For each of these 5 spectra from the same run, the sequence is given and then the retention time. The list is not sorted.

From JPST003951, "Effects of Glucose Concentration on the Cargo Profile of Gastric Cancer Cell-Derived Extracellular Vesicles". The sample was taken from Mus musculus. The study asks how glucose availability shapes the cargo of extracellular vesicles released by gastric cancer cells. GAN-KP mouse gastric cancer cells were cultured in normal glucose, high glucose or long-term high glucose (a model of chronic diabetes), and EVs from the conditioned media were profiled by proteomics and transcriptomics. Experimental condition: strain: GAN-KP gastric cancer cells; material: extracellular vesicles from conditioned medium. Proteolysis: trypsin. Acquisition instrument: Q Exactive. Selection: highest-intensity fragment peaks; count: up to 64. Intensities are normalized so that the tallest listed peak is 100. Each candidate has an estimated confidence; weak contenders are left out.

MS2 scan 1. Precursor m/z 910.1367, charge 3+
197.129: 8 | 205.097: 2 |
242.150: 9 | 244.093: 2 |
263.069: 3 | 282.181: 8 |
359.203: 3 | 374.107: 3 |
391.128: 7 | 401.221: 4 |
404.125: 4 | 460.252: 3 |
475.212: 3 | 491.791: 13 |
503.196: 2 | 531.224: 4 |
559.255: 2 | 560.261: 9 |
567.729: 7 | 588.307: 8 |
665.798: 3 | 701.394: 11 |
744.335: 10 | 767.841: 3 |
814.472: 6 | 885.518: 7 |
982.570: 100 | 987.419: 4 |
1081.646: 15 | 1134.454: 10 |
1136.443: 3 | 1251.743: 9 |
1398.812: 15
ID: LQC[+57.0215]ENVQDM[+15.9949]PVFGIVPAIIQTPSR
Chance of being right: 0.99
Fragment ions:
197.129	int. PV
205.097	int. FG
242.150	b2
244.093	int. EN
263.069	int. DM[+15.9949]
282.181	int. PAI
359.203	y3
391.128	int. QDM[+15.9949]
401.221	int. PVFG
404.125	int. C[+57.0215]EN
460.252	y4
491.791	y9 2+
503.196	int. C[+57.0215]ENV
531.224	b4
588.307	y5
701.394	y6
744.335	b6
814.472	y7
885.518	y8
982.570	y9
987.419	b8
1081.646	y10
1134.454	b9
1251.743	y12
1398.812	y13
Elution time: 63.4 minutes

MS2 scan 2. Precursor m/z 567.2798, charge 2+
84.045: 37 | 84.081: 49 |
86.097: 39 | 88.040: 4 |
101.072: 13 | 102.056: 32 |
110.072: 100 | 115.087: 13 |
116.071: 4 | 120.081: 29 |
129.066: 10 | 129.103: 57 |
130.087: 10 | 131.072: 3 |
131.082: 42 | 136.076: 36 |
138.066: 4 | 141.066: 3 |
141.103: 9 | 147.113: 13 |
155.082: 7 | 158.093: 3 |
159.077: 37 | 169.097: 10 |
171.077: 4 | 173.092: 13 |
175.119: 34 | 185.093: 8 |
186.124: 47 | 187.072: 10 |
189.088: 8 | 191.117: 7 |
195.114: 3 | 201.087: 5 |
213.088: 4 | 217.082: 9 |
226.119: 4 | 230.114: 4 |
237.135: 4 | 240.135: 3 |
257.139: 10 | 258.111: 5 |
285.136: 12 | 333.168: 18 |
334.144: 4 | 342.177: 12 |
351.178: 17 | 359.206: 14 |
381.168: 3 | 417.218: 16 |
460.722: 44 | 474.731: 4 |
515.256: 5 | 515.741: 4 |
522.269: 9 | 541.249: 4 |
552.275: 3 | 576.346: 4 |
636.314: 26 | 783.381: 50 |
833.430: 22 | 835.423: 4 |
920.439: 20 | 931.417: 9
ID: NVHFNYPSR
Chance of being right: 0.99
Fragment ions:
110.072	Imm-H
120.081	Imm-F
136.076	Imm-Y
158.093	y1-NH3
175.119	y1
185.093	int. PS
186.124	a2
237.135	int. VH
257.139	int. HF-CO
285.136	int. HF
333.168	b3-H2O
342.177	y3-NH3
351.178	b3
359.206	y3
460.722	y7 2+
522.269	y4
636.314	y5
783.381	y6
920.439	y7
Elution time: 16.3 minutes

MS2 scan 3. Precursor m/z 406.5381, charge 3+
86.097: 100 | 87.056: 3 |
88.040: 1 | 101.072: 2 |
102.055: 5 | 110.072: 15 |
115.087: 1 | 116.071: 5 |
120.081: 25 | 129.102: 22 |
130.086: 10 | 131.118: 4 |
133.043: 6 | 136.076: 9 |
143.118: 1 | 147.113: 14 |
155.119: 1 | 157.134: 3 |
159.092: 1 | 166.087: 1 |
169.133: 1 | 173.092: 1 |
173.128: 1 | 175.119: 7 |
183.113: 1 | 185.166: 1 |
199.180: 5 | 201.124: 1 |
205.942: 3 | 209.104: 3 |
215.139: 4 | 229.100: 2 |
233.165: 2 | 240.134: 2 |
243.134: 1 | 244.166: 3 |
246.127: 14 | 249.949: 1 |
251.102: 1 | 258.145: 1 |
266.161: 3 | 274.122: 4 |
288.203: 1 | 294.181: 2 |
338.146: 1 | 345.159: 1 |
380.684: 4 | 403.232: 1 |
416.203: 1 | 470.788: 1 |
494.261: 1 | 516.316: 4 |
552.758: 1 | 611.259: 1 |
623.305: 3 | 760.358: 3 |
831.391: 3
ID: IC[+57.0215]LAHEFAEK
Chance of being right: 0.99
Fragment ions:
86.097	Imm-L/I
102.055	Imm-E
110.072	Imm-H
120.081	Imm-F
129.102	y1-H2O
130.086	y1-NH3
133.043	Imm-C(cam)
147.113	y1
209.104	int. AH
246.127	a2
258.145	y2-H2O
274.122	b2
338.146	int. AHE
345.159	int. C[+57.0215]LA
380.684	y6 2+
416.203	y7 2+
494.261	y4
552.758	y9 2+
623.305	y5
760.358	y6
831.391	y7
Elution time: 22.7 minutes

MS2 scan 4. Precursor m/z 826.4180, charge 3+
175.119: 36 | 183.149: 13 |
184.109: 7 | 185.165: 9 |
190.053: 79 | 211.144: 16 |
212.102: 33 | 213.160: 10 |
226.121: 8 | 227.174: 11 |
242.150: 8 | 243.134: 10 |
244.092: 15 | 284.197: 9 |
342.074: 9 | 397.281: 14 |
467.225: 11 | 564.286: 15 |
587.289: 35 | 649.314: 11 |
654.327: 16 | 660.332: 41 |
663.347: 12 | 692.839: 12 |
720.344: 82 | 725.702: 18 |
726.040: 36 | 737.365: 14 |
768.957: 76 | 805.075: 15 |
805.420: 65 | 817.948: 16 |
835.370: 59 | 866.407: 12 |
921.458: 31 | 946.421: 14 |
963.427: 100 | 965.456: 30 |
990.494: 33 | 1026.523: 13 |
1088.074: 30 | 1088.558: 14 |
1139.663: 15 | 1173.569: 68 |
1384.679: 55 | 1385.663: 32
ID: [+42.0106]-M[+15.9949]LPVHTEVKPNPLQDANLC[+57.0215]SR
Chance of being right: 0.99
Fragment ions:
175.119	y1
183.149	int. LP-CO
184.109	int. PN-CO
190.053	b1
211.144	int. LP
212.102	int. PN
242.150	int. LQ
244.092	int. QD
467.225	int. VHTE
587.289	y10 2+
649.314	y5
663.347	int. PVHTEV
692.839	y12 2+
720.344	y6
725.702	y19 3+
726.040	y19 3+ iso1
737.365	b6
805.075	p-CH4SO 3+
835.370	y7
866.407	b7
921.458	y16 2+
963.427	y8
1173.569	y10
1384.679	y12
Elution time: 40.7 minutes

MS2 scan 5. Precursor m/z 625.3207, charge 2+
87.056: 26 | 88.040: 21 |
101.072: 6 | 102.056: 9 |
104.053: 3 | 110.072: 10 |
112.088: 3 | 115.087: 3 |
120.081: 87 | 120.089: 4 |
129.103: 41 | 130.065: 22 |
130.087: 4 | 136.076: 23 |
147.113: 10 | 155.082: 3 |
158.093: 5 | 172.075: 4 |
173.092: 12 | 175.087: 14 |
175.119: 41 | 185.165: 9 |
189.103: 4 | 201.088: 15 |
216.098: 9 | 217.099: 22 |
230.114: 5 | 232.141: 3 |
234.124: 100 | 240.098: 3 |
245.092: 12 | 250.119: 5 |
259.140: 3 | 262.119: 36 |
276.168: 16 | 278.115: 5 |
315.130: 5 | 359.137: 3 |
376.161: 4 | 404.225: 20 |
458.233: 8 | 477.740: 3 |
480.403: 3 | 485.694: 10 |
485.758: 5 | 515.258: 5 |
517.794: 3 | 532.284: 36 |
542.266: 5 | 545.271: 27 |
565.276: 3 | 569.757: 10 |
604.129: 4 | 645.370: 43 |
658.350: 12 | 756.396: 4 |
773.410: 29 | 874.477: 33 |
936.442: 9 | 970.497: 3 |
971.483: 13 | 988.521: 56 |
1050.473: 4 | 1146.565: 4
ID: NFNTQLQQTR
Chance of being right: 0.99
Fragment ions:
87.056	a1
101.072	Imm-Q
112.088	Imm-R-NH3
120.081	Imm-F
158.093	y1-NH3
175.119	y1
216.098	int. NT
230.114	int. TQ
234.124	a2
245.092	b2-NH3
259.140	y2-NH3
262.119	b2
276.168	y2
359.137	b3-NH3
376.161	b3
404.225	y3
485.758	y8-H2O 2+
515.258	y4-NH3
532.284	y4
645.370	y5
756.396	y6-NH3
874.477	y7
971.483	y8-NH3
988.521	y8
Elution time: 16.1 minutes